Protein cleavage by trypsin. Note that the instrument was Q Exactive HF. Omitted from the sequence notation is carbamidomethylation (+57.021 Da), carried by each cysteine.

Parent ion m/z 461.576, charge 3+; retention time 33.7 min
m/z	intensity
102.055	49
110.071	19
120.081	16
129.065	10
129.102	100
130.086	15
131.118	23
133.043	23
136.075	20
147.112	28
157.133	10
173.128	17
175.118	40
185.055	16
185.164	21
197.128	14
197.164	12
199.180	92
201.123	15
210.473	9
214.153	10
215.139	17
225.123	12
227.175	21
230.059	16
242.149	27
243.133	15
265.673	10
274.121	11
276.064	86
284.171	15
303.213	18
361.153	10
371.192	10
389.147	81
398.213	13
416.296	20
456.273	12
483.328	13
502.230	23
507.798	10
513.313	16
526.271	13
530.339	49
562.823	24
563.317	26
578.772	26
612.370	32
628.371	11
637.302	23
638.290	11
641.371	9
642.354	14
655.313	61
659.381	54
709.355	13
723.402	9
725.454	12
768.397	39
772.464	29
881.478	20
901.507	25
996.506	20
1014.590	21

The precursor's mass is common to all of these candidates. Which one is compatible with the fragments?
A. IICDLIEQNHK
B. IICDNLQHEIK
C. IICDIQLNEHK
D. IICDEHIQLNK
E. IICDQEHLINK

It is A, IICDLIEQNHK. Matched b and y ions stand at 11 for A, 6 for B, 8 for C, 6 for D and 6 for E.

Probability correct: 99%
Peak labels: 147.112 is y1 +K, 284.171 is y2 +H, 398.213 is y3 +N, 526.271 is y4 +Q, 655.313 is y5 +E, 768.397 is y6 +I, 881.478 is y7 +L, 996.506 is y8 +D, 578.772 is y9(2+) +C, 227.175 is b2 +II, 502.230 is b4 +CD, 129.102 is y1-H2O, 130.086 is y1-NH3, 637.302 is y5-H2O, 638.290 is y5-NH3, 199.180 is a2, 371.192 is IEQ internal, 389.147 is ICD internal, 102.055 is imm(E), 110.071 is imm(H), 133.043 is imm(C(cam))
Probable second peptide in the scan: KLQLEIENLKR (3+, m/z 461.95): 175.118 is y1, 303.213 is y2, 416.296 is y3, 483.328 is b4, 530.339 is y4, 612.370 is b5, 659.381 is y5, 725.454 is b6, 772.464 is y6, 901.507 is y7, 1014.590 is y8